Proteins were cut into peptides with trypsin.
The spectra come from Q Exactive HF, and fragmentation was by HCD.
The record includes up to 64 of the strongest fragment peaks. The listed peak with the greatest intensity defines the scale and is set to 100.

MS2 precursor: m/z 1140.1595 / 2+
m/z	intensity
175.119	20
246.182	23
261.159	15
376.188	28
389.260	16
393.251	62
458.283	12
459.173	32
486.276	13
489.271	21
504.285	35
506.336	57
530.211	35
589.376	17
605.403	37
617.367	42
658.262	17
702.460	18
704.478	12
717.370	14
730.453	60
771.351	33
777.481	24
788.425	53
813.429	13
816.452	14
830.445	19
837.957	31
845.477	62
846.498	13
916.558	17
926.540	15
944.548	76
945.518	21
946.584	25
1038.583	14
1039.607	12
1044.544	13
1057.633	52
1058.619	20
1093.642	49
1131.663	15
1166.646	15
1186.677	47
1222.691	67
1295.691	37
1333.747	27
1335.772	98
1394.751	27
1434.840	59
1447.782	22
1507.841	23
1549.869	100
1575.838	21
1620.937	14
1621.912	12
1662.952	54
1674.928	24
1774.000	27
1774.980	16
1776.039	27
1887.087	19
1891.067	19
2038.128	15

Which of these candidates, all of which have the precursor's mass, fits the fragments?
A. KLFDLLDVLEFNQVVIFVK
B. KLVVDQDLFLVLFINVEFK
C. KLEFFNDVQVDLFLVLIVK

KLFDLLDVLEFNQVVIFVK (A).

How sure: 99%
Identified fragments:
246.182 → y2
261.159 → int. LF
376.188 → int. LFD
389.260 → b3
393.251 → y3
486.276 → b4-H2O
489.271 → int. LFDL
504.285 → b4
506.336 → y4
589.376 → a5
605.403 → y5
617.367 → b5
702.460 → a6
704.478 → y6
730.453 → b6
788.425 → b13 2+
837.957 → b14 2+
845.477 → b7
916.558 → a8
926.540 → b8-H2O
944.548 → b8
946.584 → y8
1057.633 → b9
1093.642 → y9
1131.663 → parent-NH3 2+
1186.677 → b10
1222.691 → y10
1333.747 → b11
1335.772 → y11
1434.840 → y12
1447.782 → b12
1549.869 → y13
1575.838 → b13
1662.952 → y14
1674.928 → b14
1774.000 → b15
1776.039 → y15
1887.087 → b16
1891.067 → y16
2038.128 → y17